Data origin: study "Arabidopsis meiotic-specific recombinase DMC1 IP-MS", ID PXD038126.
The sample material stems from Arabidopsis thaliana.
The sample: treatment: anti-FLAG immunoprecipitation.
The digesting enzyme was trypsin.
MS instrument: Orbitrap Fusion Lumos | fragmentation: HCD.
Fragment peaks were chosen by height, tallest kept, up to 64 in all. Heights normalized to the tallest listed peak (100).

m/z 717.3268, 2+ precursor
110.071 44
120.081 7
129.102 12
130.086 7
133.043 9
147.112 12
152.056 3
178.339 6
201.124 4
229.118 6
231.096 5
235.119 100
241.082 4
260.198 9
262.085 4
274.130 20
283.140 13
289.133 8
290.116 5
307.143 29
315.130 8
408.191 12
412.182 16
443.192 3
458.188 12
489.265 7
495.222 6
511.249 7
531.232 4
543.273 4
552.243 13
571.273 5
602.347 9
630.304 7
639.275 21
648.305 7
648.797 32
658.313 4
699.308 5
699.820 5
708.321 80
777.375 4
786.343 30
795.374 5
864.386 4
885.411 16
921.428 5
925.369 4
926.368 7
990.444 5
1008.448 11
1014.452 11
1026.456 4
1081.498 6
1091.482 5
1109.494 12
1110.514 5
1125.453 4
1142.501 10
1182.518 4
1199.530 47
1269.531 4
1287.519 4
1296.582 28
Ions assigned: 147.112 y1 +K; 307.143 y2 +C(cam); 408.191 y3 +T; 495.222 y4 +S; 552.243 y5 +G; 639.275 y6 +S; 786.343 y7 +F; 885.411 y8 +V; 1014.452 y9 +E; 1142.501 y10 +Q; 1199.530 y11 +G; 1296.582 y12 +P; 648.797 y12++; 235.119 b2 +HP; 648.305 b6; 795.374 b7 +F; 1026.456 b10 +SGS; 129.102 y1-H2O; 130.086 y1-NH3; 289.133 y2-H2O; 290.116 y2-NH3; 1182.518 y11-NH3; 274.130 b3-H2O; 531.232 b5-H2O; 630.304 b6-H2O; 777.375 b7-H2O; 864.386 b8-H2O; 921.428 b9-H2O; 1008.448 b10-H2O; 1109.494 b11-H2O; 1269.531 b12-H2O; 708.321 prec-H2O++; 201.124 EV-CO internal; 229.118 EV internal; 262.085 TC(cam) internal; 283.140 PGQ internal; 315.130 GQE internal; 412.182 PGQE internal; 511.249 PGQEV internal; 658.313 PGQEVF internal; 110.071 immonium H; 120.081 immonium F; 133.043 immonium C(cam)
Candidate: HPGQEVFSGSTC(cam)K - 0.99
Elemental formula: C60H92N18O21S; Calculated monoisotopic mass: 1432.6405 Da; Error: -1.0 ppm; Backbone bonds with an ion: 12 of 12; Precursor neutral mass: 1432.639 Da